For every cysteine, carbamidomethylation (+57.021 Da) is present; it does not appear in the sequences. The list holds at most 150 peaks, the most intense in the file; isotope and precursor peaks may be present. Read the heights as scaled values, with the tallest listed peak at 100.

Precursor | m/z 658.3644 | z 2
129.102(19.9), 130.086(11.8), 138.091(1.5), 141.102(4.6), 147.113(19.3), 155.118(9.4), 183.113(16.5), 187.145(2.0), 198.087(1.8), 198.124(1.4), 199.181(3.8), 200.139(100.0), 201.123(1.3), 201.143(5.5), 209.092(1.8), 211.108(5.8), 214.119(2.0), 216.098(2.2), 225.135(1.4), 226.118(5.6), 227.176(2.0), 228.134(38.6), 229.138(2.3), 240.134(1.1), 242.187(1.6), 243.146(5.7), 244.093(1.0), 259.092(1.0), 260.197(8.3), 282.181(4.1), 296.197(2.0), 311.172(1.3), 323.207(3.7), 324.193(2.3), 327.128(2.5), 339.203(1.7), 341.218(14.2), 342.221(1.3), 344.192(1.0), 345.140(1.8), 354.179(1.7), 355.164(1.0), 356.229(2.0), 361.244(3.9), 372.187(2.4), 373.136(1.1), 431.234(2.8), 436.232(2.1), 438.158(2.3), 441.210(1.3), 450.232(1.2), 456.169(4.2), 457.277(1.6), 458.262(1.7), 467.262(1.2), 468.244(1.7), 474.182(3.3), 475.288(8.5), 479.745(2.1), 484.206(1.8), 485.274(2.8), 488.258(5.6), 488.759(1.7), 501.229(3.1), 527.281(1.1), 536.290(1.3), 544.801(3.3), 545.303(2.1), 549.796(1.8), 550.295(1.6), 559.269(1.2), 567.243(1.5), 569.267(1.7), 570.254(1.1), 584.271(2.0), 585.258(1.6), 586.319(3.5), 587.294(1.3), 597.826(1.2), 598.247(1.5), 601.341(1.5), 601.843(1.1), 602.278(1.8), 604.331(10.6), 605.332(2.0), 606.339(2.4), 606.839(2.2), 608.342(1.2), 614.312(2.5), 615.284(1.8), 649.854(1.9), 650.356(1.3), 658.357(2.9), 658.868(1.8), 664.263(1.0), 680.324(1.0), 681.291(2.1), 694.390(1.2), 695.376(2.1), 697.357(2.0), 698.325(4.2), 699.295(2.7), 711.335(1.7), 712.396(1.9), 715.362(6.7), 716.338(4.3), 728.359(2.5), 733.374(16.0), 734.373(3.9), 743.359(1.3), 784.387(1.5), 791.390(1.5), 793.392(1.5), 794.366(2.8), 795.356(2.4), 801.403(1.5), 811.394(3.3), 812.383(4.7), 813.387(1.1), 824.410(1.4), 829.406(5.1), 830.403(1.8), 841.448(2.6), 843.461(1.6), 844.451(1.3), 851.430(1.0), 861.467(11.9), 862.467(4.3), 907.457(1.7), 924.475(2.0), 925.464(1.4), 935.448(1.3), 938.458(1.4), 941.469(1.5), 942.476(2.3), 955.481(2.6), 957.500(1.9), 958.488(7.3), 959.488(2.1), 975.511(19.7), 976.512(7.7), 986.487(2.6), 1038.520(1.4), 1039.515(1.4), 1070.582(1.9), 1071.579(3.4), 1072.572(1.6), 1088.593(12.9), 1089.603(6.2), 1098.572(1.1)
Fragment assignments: 147.11 = y1 +K, 260.20 = y2 +L, 361.24 = y3 +T, 475.29 = y4 +N, 604.33 = y5 +E, 733.37 = y6 +E, 861.47 = y7 +K, 431.23 = y7 2+, 975.51 = y8 +N, 488.26 = y8 2+, 1088.59 = y9 +L, 544.80 = y9 2+, 601.34 = y10 2+ +L, 228.13 = b2 +NL, 341.22 = b3 +L, 712.40 = b6 +NKE, 841.45 = b7 +E, 955.48 = b8 +N, 129.10 = y1-H2O, 130.09 = y1-NH3, 242.19 = y2-H2O, 457.28 = y4-H2O, 458.26 = y4-NH3, 586.32 = y5-H2O, 715.36 = y6-H2O, 843.46 = y7-H2O, 957.50 = y8-H2O, 958.49 = y8-NH3, 479.75 = y8-NH3 2+, 1070.58 = y9-H2O, 536.29 = y9-NH3 2+, 211.11 = b2-NH3, 323.21 = b3-H2O, 324.19 = b3-NH3, 694.39 = b6-H2O, 695.38 = b6-NH3, 824.41 = b7-NH3, 938.46 = b8-NH3, 1038.52 = b9-H2O, 200.14 = a2, 649.85 = precursor-NH3 2+, 198.09 = internal-NT-H2O, 199.18 = internal-LL-CO, 216.10 = internal-NT, 227.18 = internal-LL, 243.15 = internal-NK, 244.09 = internal-EN, 259.09 = internal-EE, 327.13 = internal-ENT-H2O, 345.14 = internal-ENT, 354.18 = internal-NKE-H2O, 356.23 = internal-LNK, 372.19 = internal-NKE, 373.14 = internal-EEN, 474.18 = internal-EENT, 485.27 = internal-LNKE, 501.23 = internal-NKEE, 201.14 = a2 13C, 229.14 = b2 13C, 342.22 = b3 13C, 488.76 = y8 2+ 13C, 545.30 = y9 2+ 13C, 601.84 = y10 2+ 13C, 605.33 = y5 13C, 650.36 = precursor-NH3 2+ 13C, 734.37 = y6 13C, 862.47 = y7 13C, 959.49 = y8-NH3 13C, 976.51 = y8 13C, 1039.52 = b9-H2O 13C, 1089.60 = y9 13C
Peptide candidates:
#1 NLLNKEENTLK (99%)
Formula: C56H98N16O20
Neutral mass: 1314.714 Da
Order not shown by the fragments: none

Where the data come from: The sample: run type: standard. Fragmentation by HCD. Source: synthetic peptides.